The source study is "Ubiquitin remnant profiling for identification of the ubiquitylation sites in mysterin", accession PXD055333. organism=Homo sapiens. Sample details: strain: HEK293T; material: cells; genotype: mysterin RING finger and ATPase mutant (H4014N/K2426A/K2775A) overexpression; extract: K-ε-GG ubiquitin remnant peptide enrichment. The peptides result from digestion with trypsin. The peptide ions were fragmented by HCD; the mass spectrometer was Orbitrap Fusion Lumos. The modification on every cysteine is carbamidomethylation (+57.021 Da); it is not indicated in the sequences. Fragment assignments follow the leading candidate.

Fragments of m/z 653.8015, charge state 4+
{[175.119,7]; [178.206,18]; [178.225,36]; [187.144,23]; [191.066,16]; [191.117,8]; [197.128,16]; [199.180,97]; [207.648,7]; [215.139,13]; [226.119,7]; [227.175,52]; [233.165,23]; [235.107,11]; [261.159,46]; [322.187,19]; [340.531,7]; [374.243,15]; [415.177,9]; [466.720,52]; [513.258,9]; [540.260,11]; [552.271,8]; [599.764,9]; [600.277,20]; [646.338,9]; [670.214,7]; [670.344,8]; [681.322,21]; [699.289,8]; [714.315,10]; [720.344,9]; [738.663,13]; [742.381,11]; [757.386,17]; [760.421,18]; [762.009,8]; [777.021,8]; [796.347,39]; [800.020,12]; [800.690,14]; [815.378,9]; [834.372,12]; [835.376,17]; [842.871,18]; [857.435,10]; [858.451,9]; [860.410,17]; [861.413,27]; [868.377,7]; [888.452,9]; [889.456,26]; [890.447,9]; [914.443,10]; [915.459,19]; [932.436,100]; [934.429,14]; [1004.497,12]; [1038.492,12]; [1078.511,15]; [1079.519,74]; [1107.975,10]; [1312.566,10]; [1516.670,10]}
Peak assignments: 175.119 y1, 322.187 y2, 226.119 y3^2, 552.271 y4, 681.322 y5, 796.347 y6, 1038.492 y7, 599.764 y8^2, 1312.566 y9, 1516.670 y11, 842.871 y13^2, 600.277 y14^3, 738.663 y17^3, 800.020 y19^3, 215.139 b2, 513.258 b9^2, 834.372 y13-NH3^2, 197.128 b2-H2O, 1078.511 b10-H2O, 1079.519 b10-NH3, 540.260 b10-NH3^2, 187.144 a2
Possible sequences:
- LTALDYHNPAGFNCK[+114.0429]DETEFR - almost certain
Modifications: a diglycine remnant of ubiquitin on K15 | Calculated mass: 2611.1761 Da | Share of listed intensity explained: 31% | Bond coverage: 15 of 20 | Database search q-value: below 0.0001 | Protein: RNA transcription, translation and transport factor protein (RTRAF, Q9Y224) | Species: Homo sapiens | Residues the ladder does not order: L1-T2, A3-L4, D5-H7, G11-F12